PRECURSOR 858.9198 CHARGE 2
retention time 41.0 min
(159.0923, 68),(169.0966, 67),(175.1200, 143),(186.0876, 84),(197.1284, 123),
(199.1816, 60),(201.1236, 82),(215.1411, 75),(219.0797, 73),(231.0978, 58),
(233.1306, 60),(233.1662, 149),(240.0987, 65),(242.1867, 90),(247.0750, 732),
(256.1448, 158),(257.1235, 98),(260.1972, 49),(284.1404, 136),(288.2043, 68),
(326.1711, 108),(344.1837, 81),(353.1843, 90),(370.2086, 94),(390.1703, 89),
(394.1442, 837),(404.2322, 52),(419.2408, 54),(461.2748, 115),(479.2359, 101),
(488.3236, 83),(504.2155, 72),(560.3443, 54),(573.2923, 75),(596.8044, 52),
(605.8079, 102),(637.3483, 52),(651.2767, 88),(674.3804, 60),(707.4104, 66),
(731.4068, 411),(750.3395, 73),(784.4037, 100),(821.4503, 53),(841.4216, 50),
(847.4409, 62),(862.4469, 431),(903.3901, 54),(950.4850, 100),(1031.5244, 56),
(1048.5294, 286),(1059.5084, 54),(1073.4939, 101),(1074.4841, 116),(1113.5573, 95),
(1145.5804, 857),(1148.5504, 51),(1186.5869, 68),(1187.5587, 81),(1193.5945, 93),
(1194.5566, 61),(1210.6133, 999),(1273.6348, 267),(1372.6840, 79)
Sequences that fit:
#1 MDFIPYENFVSNLK - confident
Elemental formula: C80H117N17O23S
Explained intensity: 38%
Bond coverage: 10 of 13
Neutral mass: 1715.825 Da
Order taken from the database: M1-D2, S11-N12, L13-K14
Peak labels:
(159.0923, 68) ?,(169.0966, 67) ?,(175.1200, 143) ?,(186.0876, 84) ?,(197.1284, 123) ?,
(199.1816, 60) ?,(201.1236, 82) ?,(215.1411, 75) ?,(219.0797, 73) a_2,(231.0978, 58) ?,
(233.1306, 60) ?,(233.1662, 149) ?,(240.0987, 65) ?,(242.1867, 90) y_2-18,(247.0750, 732) b_2,
(256.1448, 158) ?,(257.1235, 98) ?,(260.1972, 49) y_2,(284.1404, 136) ?,(288.2043, 68) ?,
(326.1711, 108) ?,(344.1837, 81) ?,(353.1843, 90) ?,(370.2086, 94) ?,(390.1703, 89) ?,
(394.1442, 837) b_3,(404.2322, 52) ?,(419.2408, 54) ?,(461.2748, 115) y_4,(479.2359, 101) ?,
(488.3236, 83) ?,(504.2155, 72) ?,(560.3443, 54) y_5,(573.2923, 75) ?,(596.8044, 52) y_10-18^2,
(605.8079, 102) y_10^2,(637.3483, 52) ?,(651.2767, 88) PYENF internal,(674.3804, 60) ?,(707.4104, 66) y_6,
(731.4068, 411) ?,(750.3395, 73) ?,(784.4037, 100) ?,(821.4503, 53) y_7,(841.4216, 50) ?,
(847.4409, 62) ?,(862.4469, 431) ?,(903.3901, 54) ?,(950.4850, 100) y_8,(1031.5244, 56) ?,
(1048.5294, 286) ?,(1059.5084, 54) ?,(1073.4939, 101) ?,(1074.4841, 116) ?,(1113.5573, 95) y_9,
(1145.5804, 857) ?,(1148.5504, 51) ?,(1186.5869, 68) ?,(1187.5587, 81) ?,(1193.5945, 93) y_10-17,
(1194.5566, 61) ?,(1210.6133, 999) y_10,(1273.6348, 267) ?,(1372.6840, 79) ?

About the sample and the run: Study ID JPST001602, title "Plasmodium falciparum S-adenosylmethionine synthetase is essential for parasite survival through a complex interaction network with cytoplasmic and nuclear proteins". Sample conditions: organism: Plasmodium falciparum; strain: NF54; extract: streptavidin pull-down of biotinylated proteins; method: nanoLC-MS/MS Orbitrap Exploris 480 DDA positive mode. The digest was prepared with trypsin. Fragmentation technique: HCD.